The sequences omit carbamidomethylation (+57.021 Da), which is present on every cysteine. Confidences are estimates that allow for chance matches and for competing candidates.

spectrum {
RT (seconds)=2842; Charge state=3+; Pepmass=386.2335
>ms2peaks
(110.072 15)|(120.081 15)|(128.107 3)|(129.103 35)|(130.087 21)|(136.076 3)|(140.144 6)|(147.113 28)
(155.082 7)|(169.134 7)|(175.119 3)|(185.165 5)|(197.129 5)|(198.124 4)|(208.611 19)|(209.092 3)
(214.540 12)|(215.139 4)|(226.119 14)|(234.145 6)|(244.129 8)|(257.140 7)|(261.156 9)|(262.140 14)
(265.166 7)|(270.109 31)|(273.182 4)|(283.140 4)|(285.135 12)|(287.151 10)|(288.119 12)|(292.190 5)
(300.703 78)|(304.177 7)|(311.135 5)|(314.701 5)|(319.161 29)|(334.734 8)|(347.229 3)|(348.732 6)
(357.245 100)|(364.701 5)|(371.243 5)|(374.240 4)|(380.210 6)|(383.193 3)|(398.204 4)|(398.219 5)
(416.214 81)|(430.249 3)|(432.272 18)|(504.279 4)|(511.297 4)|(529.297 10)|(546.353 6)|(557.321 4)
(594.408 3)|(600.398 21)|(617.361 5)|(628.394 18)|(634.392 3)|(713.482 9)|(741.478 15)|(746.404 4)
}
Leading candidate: FRKPVLPGDK, probability 0.99
Molecular formula: C54H89N15O13; Calculated monoisotopic mass: 1155.6764 Da; Explained intensity: 50%; Stretches of unproven order: F1-R2
Identified fragments: immonium F 120.081, y1-H2O 129.103, y1-NH3 130.087, y1 147.113, y4(2+) 208.611, y2-H2O 244.129, y2 262.140, b4(2+) 265.166, PGD internal 270.109, b2-NH3 287.151, b2 304.177, b5(2+) 314.701, y3 319.161, b6(2+) 371.243, LPGD internal 383.193, y4-H2O 398.204, y4 416.214, b3 432.272, y5 529.297, a5 600.398, b5 628.394, a6 713.482, b6 741.478

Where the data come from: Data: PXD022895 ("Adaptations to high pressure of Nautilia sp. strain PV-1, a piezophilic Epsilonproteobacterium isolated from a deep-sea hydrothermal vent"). Material from Nautilia sp. PV-1 was analysed. Sample details: strain: PV-1; material: cells; genome: NZ_CP026530. Cleaved with trypsin. The experiment used Q Exactive HF as its mass spectrometer.